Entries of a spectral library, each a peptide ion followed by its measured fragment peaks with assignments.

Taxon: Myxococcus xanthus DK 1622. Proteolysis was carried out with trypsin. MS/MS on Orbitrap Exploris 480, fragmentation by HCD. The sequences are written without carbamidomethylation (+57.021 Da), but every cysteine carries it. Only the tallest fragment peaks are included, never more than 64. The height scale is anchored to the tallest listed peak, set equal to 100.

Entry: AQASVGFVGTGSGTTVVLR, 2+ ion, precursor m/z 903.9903
263.1403 9
271.1408 13 b3
294.1816 19
300.1731 20
316.1522 21
340.1603 10 b4-H2O
347.2297 11
358.1660 16 b4
358.2144 21
387.2705 8 y3
410.2056 22
415.1986 18
431.1542 21
439.2288 15 b5-H2O
489.2528 24
494.2976 10
498.2250 9
516.2444 13
529.2801 12
544.2394 69
547.2569 10
557.2747 21
613.2723 11
617.3417 21
628.3398 11
629.3214 26
639.3182 8
641.3663 12
643.3236 12 b7-H2O
656.3441 15
657.3326 23
660.3388 14
681.8621 11
684.3058 12
689.7916 10
725.3872 9
726.3500 9
732.3762 22
744.3553 9
746.3334 13
773.4193 11
815.3991 9
828.4703 9
832.4935 10 y8
833.4433 16
861.4326 8
876.4427 28
877.4231 14
885.4594 12
886.4569 50
889.5189 19 y9
894.4658 14
894.9478 13
990.5627 15 y10
1047.5782 100 y11
1146.6444 48 y12
1293.7275 20 y13
1350.7391 82 y14
1361.6737 9
1378.5640 18
1449.8031 15 y15
1491.6565 9
1513.6162 12
1536.8479 10 y16
Probability correct: 99%

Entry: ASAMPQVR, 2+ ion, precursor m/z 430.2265
250.1533 16 y4++
264.1345 4
266.1617 5
284.1713 10
285.1560 9
289.1620 6
297.1195 6
304.1617 4
315.7069 9
322.1906 5
341.0179 4
341.2198 11
342.0188 13
342.2046 4
343.0150 4
359.0293 5
360.0290 12
361.0255 6
373.2145 12
381.2072 3
399.2032 10
404.1896 2
412.7064 7
418.2429 12
421.2357 3
421.7117 11 p-NH3++
422.2036 13
424.2098 6
442.2784 11
444.2329 3
479.7241 3
482.2732 4 y4-NH3
498.2724 6
499.2993 100 y4
505.2370 7
517.3102 12
518.3052 6
523.2881 4
559.2469 6
569.3049 10
584.3554 4
587.2940 3
589.3153 3
603.3298 3
609.2651 3
613.3058 5
618.3224 3
630.3309 19
631.3843 4
633.3197 9
673.3655 4
674.3678 10
675.3816 3
684.3575 3
701.3760 31 y6
705.3656 4
732.3754 2
745.4224 15
759.4289 2
761.4202 5
762.4120 3
788.4097 6 y7
836.4063 3
859.4674 4
Probability correct: 98%

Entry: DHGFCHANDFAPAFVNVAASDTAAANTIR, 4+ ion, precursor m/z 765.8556
253.0929 7 b2
316.1668 10 int. FAP
361.1867 6 int. FVN
503.2960 10 y4
527.6921 7 b9++
529.2774 11 int. PAFVN
562.9084 8 b15+++
574.3298 17 y5
601.2317 11 b10++
601.7249 6
633.9457 12 b17+++
634.2796 16 b17+++ 13C
636.7458 30 b11++
645.3690 30 y6
673.8704 8
674.3701 8
677.3789 7
678.3710 10
685.2706 6 b12++
685.7722 6 b12++ 13C
716.4048 22 y7
720.7909 49 b13++
746.3668 6
747.3553 9
748.3544 10
753.7038 7
759.3773 100
780.3281 8
780.8261 9
794.3259 49 b14++
807.4157 8
817.4531 22 y8
843.8588 18 b15++
844.3571 22 b15++ 13C
877.4074 7
893.4453 16
894.4482 20
900.8831 24 b16++
901.3790 34 b16++ 13C
926.4827 7
932.4785 20 y9
950.4117 7 b17++
983.4877 5
983.9910 10
1001.5108 7
1007.5363 7
1019.5122 39 y10
1021.5034 6
1047.5369 7
1048.0231 31
1072.5305 6 y11-H2O
1073.5205 5 y11-NH3
1083.5365 9
1090.5487 36 y11
1122.5040 6
1123.5095 8
1143.5741 6 y12-H2O
1161.5847 30 y12
1269.5696 9
1270.5801 11
1272.4832 25 b11
1528.7648 6
1529.7621 11
1530.7629 13
Probability correct: 99%

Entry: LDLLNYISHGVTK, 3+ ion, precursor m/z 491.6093
250.1187 39 int. NY-CO
263.1389 8
278.1141 19 int. NY
288.2036 6
341.2202 9 int. LLN
342.2026 30 b3
370.2018 10
371.2160 6 y7++
381.1882 8 int. SHGV
391.1986 19 int. LNY
404.2534 26 y4
409.2794 10
452.7511 14 y8++
454.2314 8
459.2643 8
463.2549 6
464.2344 9
476.2870 9
487.0099 7
487.2666 9
501.2620 16 y9-NH3++
509.7704 55 y9++
534.7662 6
541.3102 30 y5
555.7328 6
557.7899 11
560.9921 5
566.3110 46 y10++
571.8006 8
572.2900 7
573.3538 8
610.3294 8 y6-H2O
619.3171 13
622.8530 49 y11++
628.3402 100 y6
642.2914 7
642.8080 7
671.8589 10 y12-NH3++
672.3406 11
680.3710 45 y12++
701.4081 8
741.4274 80 y7
771.3796 8
788.4418 19
904.4883 62 y8
925.4825 8
1018.5326 69 y9
1112.5751 7
1114.5917 7 y10-NH3
1131.6124 17 y10
Probability correct: 99%

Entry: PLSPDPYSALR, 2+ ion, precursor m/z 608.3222
262.1187 2
268.1658 6
280.1657 3 b3-H2O
282.1085 4 int. SPD-H2O
288.2049 2 y2
298.1336 2
298.1764 48 b3
300.1188 10 int. SPD
316.1523 2
325.1495 3
343.1604 2
344.1467 7
347.2304 2
351.2027 2
353.6983 10 y6++
358.1755 3
361.1889 2
375.1993 3
394.1782 3
411.2122 2 y7++
415.2184 3
429.2169 4
446.2711 3 y4
446.7102 2
459.7374 10 y8++
472.2581 5
492.2460 3 b5-H2O
494.2423 6
494.7523 3
503.2544 17 y9++
510.2542 8 b5
587.2811 12
590.3060 2
591.3273 2 y5-H2O
599.3181 6 p-H2O++
599.8171 11
689.3718 2
697.2978 2
697.7951 2
700.3654 5
701.3912 3
706.3888 100 y6
719.3120 5
719.8226 2
728.8827 3
765.3569 2
771.4021 9
788.4197 2
790.4113 2
800.4525 2
804.3907 2 y7-NH3
812.9249 3
821.4110 11 y7
842.4343 6
846.4474 4
850.4543 2
854.9142 2
878.4437 5
918.4677 74 y8
987.4814 2 y9-H2O
989.5058 16
1005.5001 76 y9
1100.5963 2
1118.5880 15 y10
Probability correct: 99%